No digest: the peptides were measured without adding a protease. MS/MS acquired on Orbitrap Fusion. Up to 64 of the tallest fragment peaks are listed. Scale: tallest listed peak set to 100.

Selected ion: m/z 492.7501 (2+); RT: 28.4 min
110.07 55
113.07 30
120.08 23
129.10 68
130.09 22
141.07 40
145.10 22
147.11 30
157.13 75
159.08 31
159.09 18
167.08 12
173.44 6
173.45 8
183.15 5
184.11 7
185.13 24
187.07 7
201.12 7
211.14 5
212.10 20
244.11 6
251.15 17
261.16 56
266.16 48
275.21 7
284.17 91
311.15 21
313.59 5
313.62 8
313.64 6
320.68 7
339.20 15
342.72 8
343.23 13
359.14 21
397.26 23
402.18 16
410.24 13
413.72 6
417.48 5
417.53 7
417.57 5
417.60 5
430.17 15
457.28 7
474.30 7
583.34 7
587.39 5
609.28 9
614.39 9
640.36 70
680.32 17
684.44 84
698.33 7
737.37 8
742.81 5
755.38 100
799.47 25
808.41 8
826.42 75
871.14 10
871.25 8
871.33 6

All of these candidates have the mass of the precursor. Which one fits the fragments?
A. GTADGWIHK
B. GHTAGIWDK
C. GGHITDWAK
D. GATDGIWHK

Answer: A, GTADGWIHK. b and y ion matches: 10 for A, 1 for B, 1 for C and 6 for D.

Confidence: secure, 99%
Identified fragments:
m/z 110.07: immonium H
m/z 129.10: y_1-H2O
m/z 130.09: y_1-NH3
m/z 141.07: b_2-H2O
m/z 147.11: y_1
m/z 159.08: b_2
m/z 159.09: immonium W
m/z 187.07: int(AD)
m/z 212.10: b_3-H2O
m/z 244.11: int(GW)
m/z 251.15: int(IH)
m/z 266.16: y_2-H2O
m/z 284.17: y_2
m/z 320.68: y_5++
m/z 359.14: int(DGW)
m/z 397.26: y_3
m/z 413.72: y_7++
m/z 430.17: int(ADGW)
m/z 583.34: y_4
m/z 640.36: y_5
m/z 737.37: y_6-H2O
m/z 755.38: y_6
m/z 808.41: y_7-H2O
m/z 826.42: y_7